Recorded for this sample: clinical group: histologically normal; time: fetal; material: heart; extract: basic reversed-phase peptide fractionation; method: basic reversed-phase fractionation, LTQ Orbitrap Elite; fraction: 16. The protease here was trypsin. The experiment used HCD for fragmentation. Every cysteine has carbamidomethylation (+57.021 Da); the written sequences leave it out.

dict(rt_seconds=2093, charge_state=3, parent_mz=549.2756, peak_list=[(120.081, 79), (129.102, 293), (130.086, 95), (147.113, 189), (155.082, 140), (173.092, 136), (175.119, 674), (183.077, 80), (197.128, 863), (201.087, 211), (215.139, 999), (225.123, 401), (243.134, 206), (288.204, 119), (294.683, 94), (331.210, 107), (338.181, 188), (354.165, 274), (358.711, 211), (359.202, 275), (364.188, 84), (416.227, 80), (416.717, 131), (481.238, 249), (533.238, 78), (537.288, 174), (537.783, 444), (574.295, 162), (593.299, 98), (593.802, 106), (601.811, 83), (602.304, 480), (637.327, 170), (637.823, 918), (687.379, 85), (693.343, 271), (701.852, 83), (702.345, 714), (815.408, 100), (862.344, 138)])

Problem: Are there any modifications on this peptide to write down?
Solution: Yes. The peptide carries the following: deamidation on Q12.

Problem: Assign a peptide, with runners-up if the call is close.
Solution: ELEAELEDERKQ(+0.98)R, probability 90%

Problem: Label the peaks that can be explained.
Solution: 173.092 int. EA-CO, 175.119 y1, 183.077 int. EA-H2O, 201.087 int. EA, 215.139 a2, 225.123 b2-H2O, 243.134 b2, 294.683 y4²⁺, 354.165 b3-H2O, 359.202 y5²⁺, 416.717 y6²⁺, 481.238 y7²⁺, 537.783 y8²⁺, 593.299 y9-H2O²⁺, 593.802 y9-H2O²⁺+i, 602.304 y9²⁺, 637.823 y10²⁺, 693.343 y11-H2O²⁺, 702.345 y11²⁺, 815.408 y6-NH3

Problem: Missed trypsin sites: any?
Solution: Cleavage did not occur after R10 and K11; the total is 2.

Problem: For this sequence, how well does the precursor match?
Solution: Calc. m/z 549.2724, error +5.8 ppm.

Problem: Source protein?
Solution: Myosin-10 (MYH10, P35580), residues 1600 to 1612.